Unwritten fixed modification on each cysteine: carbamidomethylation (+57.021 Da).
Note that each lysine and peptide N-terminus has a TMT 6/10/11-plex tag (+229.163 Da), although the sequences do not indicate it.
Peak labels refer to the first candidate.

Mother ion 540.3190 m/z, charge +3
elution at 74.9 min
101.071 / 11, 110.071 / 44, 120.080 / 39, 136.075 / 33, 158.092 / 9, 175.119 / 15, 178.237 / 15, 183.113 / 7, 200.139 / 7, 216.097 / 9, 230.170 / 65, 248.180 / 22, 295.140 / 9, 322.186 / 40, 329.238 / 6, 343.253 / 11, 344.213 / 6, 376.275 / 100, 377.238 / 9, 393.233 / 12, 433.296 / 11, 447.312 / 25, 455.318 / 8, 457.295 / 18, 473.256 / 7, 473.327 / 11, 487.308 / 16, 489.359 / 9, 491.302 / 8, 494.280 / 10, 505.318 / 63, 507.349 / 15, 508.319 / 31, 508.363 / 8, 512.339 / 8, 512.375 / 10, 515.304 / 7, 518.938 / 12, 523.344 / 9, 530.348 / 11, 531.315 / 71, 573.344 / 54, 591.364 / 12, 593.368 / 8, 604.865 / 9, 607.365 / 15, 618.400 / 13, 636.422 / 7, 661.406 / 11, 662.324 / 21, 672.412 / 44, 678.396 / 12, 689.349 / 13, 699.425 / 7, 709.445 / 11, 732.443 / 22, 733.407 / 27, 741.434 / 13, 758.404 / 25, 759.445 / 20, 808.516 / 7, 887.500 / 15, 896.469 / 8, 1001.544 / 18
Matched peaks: [(376.275, "y1"), (505.318, "y2"), (618.400, "y3"), (732.443, "y4"), (343.253, "b1"), (573.344, "b3"), (672.412, "b4"), (759.445, "b5"), (887.500, "b6"), (1001.544, "b7"), (487.308, "y2-H2O"), (741.434, "b5-H2O"), (101.071, "Imm-Q"), (230.170, "intact tag")]
Rank 1: LTEVSQNIEK
Conf.: 0.99
Modified residues: only the fixed ones | Chemical formula: C65[13C]8H125N15[15N]2O23 | Calculated mass: 1617.9343 Da | Matched intensity: 38% | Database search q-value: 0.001 | Organism: Felis catus | Observed mass: 1617.935 Da | Order not shown by the fragments: T2-E3

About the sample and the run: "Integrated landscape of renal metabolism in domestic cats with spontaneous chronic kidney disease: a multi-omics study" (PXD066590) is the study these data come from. Taxon: Felis catus. Recorded for this sample: material: kidney cortex. Protease for the digest: trypsin. Instrument: Orbitrap Fusion Lumos.